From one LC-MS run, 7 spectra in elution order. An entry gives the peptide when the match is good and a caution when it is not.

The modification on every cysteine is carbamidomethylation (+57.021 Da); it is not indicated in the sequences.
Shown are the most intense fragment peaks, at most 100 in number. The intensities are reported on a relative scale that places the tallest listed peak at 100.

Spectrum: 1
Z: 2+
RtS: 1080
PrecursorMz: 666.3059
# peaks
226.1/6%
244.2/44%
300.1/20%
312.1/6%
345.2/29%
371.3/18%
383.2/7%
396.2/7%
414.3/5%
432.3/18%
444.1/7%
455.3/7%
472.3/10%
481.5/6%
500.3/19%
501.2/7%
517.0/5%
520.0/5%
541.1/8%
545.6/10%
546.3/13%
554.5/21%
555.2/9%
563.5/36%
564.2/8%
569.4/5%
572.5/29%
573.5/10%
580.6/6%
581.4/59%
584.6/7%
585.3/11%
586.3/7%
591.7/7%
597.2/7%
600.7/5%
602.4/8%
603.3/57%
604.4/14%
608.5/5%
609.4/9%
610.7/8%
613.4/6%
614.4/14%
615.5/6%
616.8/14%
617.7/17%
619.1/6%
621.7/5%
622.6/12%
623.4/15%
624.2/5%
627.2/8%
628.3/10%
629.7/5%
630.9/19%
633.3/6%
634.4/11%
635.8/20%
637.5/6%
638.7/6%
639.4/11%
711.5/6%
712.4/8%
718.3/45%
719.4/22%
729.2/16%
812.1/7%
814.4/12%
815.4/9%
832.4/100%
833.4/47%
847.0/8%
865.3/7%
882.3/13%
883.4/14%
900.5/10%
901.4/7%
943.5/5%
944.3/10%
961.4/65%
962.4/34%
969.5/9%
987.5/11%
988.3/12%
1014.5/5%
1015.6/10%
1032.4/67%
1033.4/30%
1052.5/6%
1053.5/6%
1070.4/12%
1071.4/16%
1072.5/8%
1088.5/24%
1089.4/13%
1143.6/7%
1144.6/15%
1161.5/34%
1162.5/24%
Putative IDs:
* AVEAENN(deam)GNSTPK | 0.99
Molecular formula: C53H86N16O24
Bonds covered: 11 of 12
Taxon: Mesomycoplasma hyopneumoniae
Measured neutral mass: 1330.597 Da
Residues whose order the peaks leave open: P12-K13
Explained peaks: {"y2": 244.2, "y3": 345.2, "y4": 432.3, "y5": 546.3, "y6": 603.3, "y7": 718.3, "y8": 832.4, "y9": 961.4, "y10": 1032.4, "y11": 1161.5, "y11++": 581.4, "y12++": 630.9, "b3": 300.1, "b4": 371.3, "b5": 500.3, "b6": 614.4, "b9": 900.5, "b10": 987.5, "b11": 1088.5, "y2-H2O": 226.1, "y4-H2O": 414.3, "y6-H2O": 585.3, "y8-H2O": 814.4, "y9-H2O": 943.5, "y10-H2O": 1014.5, "b6-NH3": 597.2, "b9-H2O": 882.3, "b9-NH3": 883.4, "b11-H2O": 1070.4, "b11-NH3": 1071.4, "a5": 472.3, "b5 iso1": 501.2, "y6 iso1": 604.4, "b6 iso1": 615.5, "y7 iso1": 719.4, "y8 iso1": 833.4, "b9 iso1": 901.4, "y9 iso1": 962.4, "y10 iso1": 1033.4, "b11-NH3 iso1": 1072.5, "b11 iso1": 1089.4, "y11 iso1": 1162.5}

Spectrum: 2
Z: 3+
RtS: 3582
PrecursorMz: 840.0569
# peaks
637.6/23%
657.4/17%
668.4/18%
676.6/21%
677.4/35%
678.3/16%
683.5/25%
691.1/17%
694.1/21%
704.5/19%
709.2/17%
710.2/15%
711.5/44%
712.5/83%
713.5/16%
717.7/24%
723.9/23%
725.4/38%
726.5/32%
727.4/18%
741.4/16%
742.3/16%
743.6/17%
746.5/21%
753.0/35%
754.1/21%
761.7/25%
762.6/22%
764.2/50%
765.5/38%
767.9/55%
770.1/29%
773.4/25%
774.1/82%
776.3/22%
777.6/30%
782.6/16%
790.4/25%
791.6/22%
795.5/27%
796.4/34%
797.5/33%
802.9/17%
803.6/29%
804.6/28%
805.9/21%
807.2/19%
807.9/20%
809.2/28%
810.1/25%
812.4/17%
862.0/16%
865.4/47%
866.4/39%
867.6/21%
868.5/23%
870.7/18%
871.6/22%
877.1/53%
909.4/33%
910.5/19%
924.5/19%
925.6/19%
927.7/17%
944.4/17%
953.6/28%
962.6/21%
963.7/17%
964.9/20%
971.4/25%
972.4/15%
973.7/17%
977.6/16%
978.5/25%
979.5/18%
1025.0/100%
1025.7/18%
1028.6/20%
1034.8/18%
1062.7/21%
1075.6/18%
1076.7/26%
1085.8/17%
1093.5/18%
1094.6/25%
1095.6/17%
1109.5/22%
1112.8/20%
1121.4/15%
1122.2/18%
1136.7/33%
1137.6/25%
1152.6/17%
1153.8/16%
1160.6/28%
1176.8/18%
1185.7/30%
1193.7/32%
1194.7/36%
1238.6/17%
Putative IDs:
* DQAESHQISLENADLTSTN(deam)SVEK with an M+1 precursor | 0.70
* DQAESHQISLEN(deam)ADLTSTNSVEK with an M+1 precursor | 0.15
Taxon: Mesomycoplasma hyopneumoniae
Measured neutral mass: 2517.149 Da (M+1 peak)
Explained peaks, taking the likeliest candidate: {"y7": 765.5, "y10": 1094.6, "b7": 796.4, "b8": 909.4, "b10": 1109.5, "b11": 1238.6, "b13++": 712.5, "b14++": 770.1, "b16++": 877.1, "b19++ or y19-H2O++": 1028.6, "b8 iso1": 910.5, "y10 iso1": 1095.6}

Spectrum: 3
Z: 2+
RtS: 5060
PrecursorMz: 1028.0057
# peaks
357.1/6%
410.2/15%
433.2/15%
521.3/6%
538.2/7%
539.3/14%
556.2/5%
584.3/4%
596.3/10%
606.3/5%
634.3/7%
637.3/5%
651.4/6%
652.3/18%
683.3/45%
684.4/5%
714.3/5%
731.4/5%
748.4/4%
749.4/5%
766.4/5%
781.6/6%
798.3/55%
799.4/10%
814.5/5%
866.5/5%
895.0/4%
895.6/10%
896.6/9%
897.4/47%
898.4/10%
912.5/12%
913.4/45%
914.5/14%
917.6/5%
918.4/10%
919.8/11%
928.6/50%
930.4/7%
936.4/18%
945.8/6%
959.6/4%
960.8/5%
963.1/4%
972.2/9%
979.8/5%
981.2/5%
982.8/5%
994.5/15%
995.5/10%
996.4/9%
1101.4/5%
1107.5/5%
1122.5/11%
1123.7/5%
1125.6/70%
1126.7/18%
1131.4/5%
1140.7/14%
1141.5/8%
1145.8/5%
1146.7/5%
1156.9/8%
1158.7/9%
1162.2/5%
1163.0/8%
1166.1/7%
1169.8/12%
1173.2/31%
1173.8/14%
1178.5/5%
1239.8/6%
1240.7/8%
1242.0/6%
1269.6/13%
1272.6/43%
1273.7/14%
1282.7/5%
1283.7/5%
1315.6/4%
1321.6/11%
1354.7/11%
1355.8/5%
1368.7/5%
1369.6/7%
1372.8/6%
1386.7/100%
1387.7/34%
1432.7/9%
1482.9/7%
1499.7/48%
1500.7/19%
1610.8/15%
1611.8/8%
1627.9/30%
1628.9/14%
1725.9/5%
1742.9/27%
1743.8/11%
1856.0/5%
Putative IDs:
* QALN(deam)QINFIDVDSYGQTK | 0.70
* QALNQ(deam)INFIDVDSYGQTK | 0.25
Same sequence; the site is what is uncertain.
Taxon: Mesomycoplasma hyopneumoniae
Measured neutral mass: 2053.997 Da
Explained peaks, taking the likeliest candidate: {"y4": 433.2, "y5": 596.3, "y6": 683.3, "y7": 798.3, "y8": 897.4, "y10": 1125.6, "y11": 1272.6, "y12": 1386.7, "y13": 1499.7, "y14": 1627.9, "y14++": 814.5, "y15": 1742.9, "y16": 1856.0, "y16++": 928.6, "b5": 556.2, "b8": 930.4, "b10": 1158.7, "b12": 1372.8, "y9-H2O": 994.5, "y10-H2O": 1107.5, "y12-H2O": 1368.7, "y12-NH3": 1369.6, "y14-NH3": 1610.8, "b4-H2O": 410.2, "b5-H2O": 538.2, "b5-NH3": 539.3, "b6-H2O": 651.4, "b6-NH3": 652.3, "b7-NH3": 766.4, "b8-H2O": 912.5, "b8-NH3": 913.4, "b10-H2O": 1140.7, "b11-NH3": 1240.7, "b12-H2O": 1354.7, "y6 iso1": 684.4, "y7 iso1": 799.4, "y8 iso1": 898.4, "b8-NH3 iso1": 914.5, "y10 iso1": 1126.7, "b10-H2O iso1": 1141.5, "y11 iso1": 1273.7, "y12 iso1": 1387.7, "y13 iso1": 1500.7, "y14-NH3 iso1": 1611.8, "y14 iso1": 1628.9, "y15 iso1": 1743.8}

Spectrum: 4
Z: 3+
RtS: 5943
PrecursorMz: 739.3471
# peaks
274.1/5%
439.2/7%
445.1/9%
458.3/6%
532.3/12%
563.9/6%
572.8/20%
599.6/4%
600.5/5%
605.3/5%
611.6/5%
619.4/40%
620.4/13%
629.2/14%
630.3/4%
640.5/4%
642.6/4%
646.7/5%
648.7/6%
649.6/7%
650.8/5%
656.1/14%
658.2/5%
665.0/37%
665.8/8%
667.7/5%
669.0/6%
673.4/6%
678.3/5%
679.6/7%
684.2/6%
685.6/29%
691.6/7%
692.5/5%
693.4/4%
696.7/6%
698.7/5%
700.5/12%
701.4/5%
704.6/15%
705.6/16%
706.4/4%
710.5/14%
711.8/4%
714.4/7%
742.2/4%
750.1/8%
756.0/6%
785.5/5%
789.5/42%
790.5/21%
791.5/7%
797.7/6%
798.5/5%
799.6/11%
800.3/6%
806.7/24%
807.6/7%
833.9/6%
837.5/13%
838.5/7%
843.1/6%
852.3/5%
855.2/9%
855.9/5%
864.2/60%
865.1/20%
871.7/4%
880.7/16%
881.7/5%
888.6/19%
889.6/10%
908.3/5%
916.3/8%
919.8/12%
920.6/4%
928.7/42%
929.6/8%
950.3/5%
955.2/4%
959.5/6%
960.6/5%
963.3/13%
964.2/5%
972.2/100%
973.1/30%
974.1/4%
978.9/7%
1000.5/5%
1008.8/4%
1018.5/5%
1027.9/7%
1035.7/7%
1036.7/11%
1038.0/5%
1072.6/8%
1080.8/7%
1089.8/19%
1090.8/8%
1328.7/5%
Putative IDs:
* SGESEDTTIADLAVAVSSGQIK, carrying a calcium ion in place of two protons (+37.947 Da) at an undetermined site | 0.90
Taxon: Mesomycoplasma hyopneumoniae
Measured neutral mass: 2215.019 Da
Explained peaks: {"y5": 532.3, "y6": 619.4, "y8": 789.5, "y9": 888.6, "y10": 959.5, "y11": 1072.6, "y15++": 756.0, "y16++": 806.7, "y17++": 864.2, "y18++": 928.7, "y19++": 972.2, "y20++": 1036.7, "b3": 274.1, "b6": 605.3, "b11++": 572.8, "b12++": 629.2, "b13": 1328.7, "b13++": 665.0, "b15++": 750.1, "b16++": 799.6, "y7-H2O": 700.5, "y4 or y9++": 445.1, "y14++ or b14-H2O++": 705.6, "y6 iso1": 620.4, "y8 iso1": 790.5, "y9 iso1": 889.6}

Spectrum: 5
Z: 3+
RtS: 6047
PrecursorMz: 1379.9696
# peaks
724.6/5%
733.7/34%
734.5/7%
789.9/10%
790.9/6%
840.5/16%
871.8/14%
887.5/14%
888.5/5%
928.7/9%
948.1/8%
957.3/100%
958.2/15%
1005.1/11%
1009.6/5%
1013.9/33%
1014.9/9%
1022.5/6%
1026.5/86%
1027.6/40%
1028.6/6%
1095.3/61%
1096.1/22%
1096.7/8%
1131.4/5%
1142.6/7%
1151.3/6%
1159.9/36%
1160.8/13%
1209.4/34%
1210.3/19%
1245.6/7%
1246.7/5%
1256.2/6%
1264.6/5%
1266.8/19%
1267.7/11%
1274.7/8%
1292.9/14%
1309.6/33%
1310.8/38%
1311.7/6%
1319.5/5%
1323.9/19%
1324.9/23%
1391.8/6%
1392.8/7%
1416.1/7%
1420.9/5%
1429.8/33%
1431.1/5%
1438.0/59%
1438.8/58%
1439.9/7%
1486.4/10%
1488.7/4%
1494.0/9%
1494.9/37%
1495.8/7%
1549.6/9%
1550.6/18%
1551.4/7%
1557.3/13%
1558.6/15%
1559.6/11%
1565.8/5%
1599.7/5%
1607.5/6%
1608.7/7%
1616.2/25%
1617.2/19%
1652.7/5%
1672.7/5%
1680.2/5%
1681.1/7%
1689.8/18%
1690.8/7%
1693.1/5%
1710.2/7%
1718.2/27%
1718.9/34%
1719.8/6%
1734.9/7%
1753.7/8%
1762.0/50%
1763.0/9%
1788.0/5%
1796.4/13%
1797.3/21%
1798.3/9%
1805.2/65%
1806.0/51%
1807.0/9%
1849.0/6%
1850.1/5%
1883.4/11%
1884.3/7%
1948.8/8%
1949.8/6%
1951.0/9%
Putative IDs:
* ENEGVSSGFDQINNNDVEYIGN(deam)YIRPADGEGNSFIFR | 0.55
* ENEGVSSGFDQINNNDVEYIGNYIRPADGEGN(deam)SFIFR | 0.15
* ENEGVSSGFDQINNN(deam)DVEYIGNYIRPADGEGNSFIFR | 0.05
* ENEGVSSGFDQINN(deam)NDVEYIGNYIRPADGEGNSFIFR | 0.05
Same sequence; the site is what is uncertain.
Taxon: Mesomycoplasma hyopneumoniae
Measured neutral mass: 4136.887 Da
Explained peaks, taking the likeliest candidate: {"y7": 840.5, "y9": 1026.5, "y12": 1309.6, "y13++": 733.7, "y14++": 789.9, "y15++": 871.8, "y18++": 1013.9, "y19++": 1095.3, "y20++": 1159.9, "y21++": 1209.4, "y25++": 1438.0, "y26++": 1494.9, "y27++": 1558.6, "y28++": 1616.2, "y29++": 1689.8, "y30++": 1718.2, "y31++": 1762.0, "y32++": 1805.2, "y34++": 1883.4, "b10": 1022.5, "b18": 1948.8, "y18-H2O++": 1005.1, "y32-H2O++": 1796.4, "b12-H2O": 1245.6, "y9 iso1": 1027.6, "b12-H2O iso1": 1246.7, "b18 iso1": 1949.8}

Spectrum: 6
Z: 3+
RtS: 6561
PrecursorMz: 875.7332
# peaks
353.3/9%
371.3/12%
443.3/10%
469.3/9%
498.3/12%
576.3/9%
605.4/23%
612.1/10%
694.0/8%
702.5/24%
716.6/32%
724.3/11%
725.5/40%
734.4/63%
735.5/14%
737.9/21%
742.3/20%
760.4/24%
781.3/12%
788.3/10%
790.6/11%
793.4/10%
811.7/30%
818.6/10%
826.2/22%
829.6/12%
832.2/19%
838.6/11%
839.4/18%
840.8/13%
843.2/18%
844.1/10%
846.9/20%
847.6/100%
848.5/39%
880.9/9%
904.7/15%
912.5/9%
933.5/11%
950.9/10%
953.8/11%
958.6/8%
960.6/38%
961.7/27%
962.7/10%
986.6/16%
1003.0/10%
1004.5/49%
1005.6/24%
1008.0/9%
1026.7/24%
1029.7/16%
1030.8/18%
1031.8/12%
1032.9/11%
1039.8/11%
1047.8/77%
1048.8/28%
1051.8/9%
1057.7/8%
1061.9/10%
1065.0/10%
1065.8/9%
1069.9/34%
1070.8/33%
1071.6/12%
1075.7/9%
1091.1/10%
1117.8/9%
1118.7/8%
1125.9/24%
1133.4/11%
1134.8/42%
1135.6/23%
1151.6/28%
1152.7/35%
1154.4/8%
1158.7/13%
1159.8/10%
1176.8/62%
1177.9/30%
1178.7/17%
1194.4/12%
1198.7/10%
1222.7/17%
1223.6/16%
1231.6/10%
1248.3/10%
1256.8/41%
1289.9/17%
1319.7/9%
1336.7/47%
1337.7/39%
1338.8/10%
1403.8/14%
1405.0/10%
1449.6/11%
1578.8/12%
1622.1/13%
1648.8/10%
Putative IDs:
* IN(deam)EESEDDAFANIESILEYAHSK | 0.95
Molecular formula: C113H169N27O45
Bonds covered: 17 of 22
Taxon: Mesomycoplasma hyopneumoniae
Measured neutral mass: 2624.178 Da
Residues whose order the peaks leave open: N2-E3, E6-D7, Y19-A20, H21-K23
Explained peaks: {"y3": 371.3, "y5": 605.4, "y6": 734.4, "y7": 847.6, "y8": 960.6, "y9": 1047.8, "y10": 1176.8, "y11": 1289.9, "y12": 1403.8, "y12++": 702.5, "y14++": 811.7, "y16++": 904.7, "y18++": 1026.7, "y19++": 1069.9, "y20++": 1134.8, "y22++": 1256.8, "b8": 933.5, "b9": 1004.5, "b10": 1151.6, "b11": 1222.7, "b11++": 612.1, "b12": 1336.7, "b13++": 725.5, "b14": 1578.8, "y7-H2O": 829.6, "y9-H2O": 1029.7, "y10-H2O": 1158.7, "b4-H2O": 469.3, "b13-H2O++": 716.6, "y6 iso1": 735.5, "y7 iso1": 848.5, "y8 iso1": 961.7, "b9 iso1": 1005.6, "y9 iso1": 1048.8, "y10-H2O iso1": 1159.8, "y10 iso1": 1177.9, "b11 iso1": 1223.6, "b12 iso1": 1337.7, "y12 iso1": 1405.0}

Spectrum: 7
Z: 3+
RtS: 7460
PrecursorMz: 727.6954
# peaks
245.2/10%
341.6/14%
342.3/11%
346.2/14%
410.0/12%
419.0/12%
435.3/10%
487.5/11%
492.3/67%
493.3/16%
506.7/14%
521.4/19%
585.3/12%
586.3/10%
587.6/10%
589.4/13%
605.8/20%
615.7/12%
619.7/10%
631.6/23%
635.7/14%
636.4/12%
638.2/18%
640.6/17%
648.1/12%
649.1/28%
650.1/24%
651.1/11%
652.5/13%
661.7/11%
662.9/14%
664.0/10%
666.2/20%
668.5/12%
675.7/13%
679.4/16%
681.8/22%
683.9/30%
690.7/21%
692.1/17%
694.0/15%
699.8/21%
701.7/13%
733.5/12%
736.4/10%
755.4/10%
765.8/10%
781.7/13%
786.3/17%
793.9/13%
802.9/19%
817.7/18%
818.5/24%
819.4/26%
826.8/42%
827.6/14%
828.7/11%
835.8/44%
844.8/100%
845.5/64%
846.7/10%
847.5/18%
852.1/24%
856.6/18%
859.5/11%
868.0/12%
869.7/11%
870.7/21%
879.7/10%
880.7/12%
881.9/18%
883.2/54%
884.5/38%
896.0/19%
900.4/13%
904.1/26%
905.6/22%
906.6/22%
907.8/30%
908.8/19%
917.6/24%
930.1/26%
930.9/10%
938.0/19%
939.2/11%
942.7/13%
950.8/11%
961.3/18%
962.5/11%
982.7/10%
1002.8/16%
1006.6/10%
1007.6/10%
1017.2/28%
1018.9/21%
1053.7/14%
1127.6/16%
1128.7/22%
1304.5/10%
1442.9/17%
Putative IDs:
* YSLQPFFEDFSSPFLN(deam)LK with an M+1 precursor | 0.80
* YSLQPFFEDFSSPFLNLK with an M+2 precursor | 0.05
Either deamidation, or the instrument picked a heavier isotope.
Taxon: Mesomycoplasma hyopneumoniae
Measured neutral mass: 2180.064 Da (M+1 peak)
Explained peaks, taking the likeliest candidate: {"y7": 819.4, "y9": 1053.7, "y14++": 844.8, "b4": 492.3, "b5": 589.4, "b6": 736.4, "b7": 883.2, "b9": 1127.6, "b4 iso1": 493.3}

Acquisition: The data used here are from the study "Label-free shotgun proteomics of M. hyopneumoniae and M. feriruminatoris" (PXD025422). Organisms in this study: Mesomycoplasma hyopneumoniae 232 and Mycoplasma feriruminatoris. Conditions of this sample: strain: 232; material: cells; medium: Hayflick medium without glucose with 0.5% sodium pyruvate; time: 48 h growth. The protein sample was treated with trypsin for digestion. The measurements used LTQ Orbitrap Velos as the mass spectrometer and CID for fragmentation. Expect fragment mass errors of up to 0.5 m/z.